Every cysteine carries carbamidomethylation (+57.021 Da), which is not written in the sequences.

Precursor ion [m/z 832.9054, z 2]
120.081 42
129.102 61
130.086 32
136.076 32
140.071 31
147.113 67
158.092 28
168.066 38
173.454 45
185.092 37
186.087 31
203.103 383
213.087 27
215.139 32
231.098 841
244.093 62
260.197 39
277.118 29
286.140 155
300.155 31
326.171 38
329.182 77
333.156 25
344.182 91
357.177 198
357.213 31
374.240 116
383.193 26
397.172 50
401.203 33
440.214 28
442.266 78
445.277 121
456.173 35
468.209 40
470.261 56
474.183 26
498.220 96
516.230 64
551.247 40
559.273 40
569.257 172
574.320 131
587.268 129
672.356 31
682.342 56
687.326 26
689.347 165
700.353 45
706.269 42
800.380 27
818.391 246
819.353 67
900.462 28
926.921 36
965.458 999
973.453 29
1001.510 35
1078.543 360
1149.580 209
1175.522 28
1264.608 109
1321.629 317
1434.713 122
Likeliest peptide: TELGDAIFEDEANIK - near certain
Intensity explained: 86%
Backbone bonds with an ion: 13 of 14
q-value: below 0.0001
Protein's organism: Sulfurospirillum multivorans
Order not shown by the fragments: T1-E2
Fragment annotation:
965.458  y8
231.098  b2
203.103  a2
1078.543  y9
1321.629  y12
818.391  y7
1149.580  y10
357.177  internal LGDA
569.257  b6-H2O
689.347  y6
286.140  internal LGD
574.320  y5
587.268  b6
1434.713  y13
445.277  y4
374.240  y3
1264.608  y11
498.220  b5-H2O
344.182  b3
147.113  y1
516.230  b5
244.093  internal GDA
129.102  y1-H2O
682.342  b7-H2O
700.353  b7
120.081  immonium F
559.273  a6
260.197  y2
326.171  b3-H2O
401.203  b4
130.086  y1-NH3
672.356  a7
357.213  y3-NH3
186.087  internal AN
300.155  internal ELG
277.118  internal FE
158.092  internal AN-CO
800.380  y7-H2O
213.087  b2-H2O
383.193  b4-H2O

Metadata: The study covers Sulfurospirillum multivorans and Sulfurospirillum cavolei NBRC 109482. Experimental condition: material: cells; extract: crude extract, short SDS gel cleanup. The peptides result from digestion with trypsin. Acquired on Orbitrap Fusion with HCD.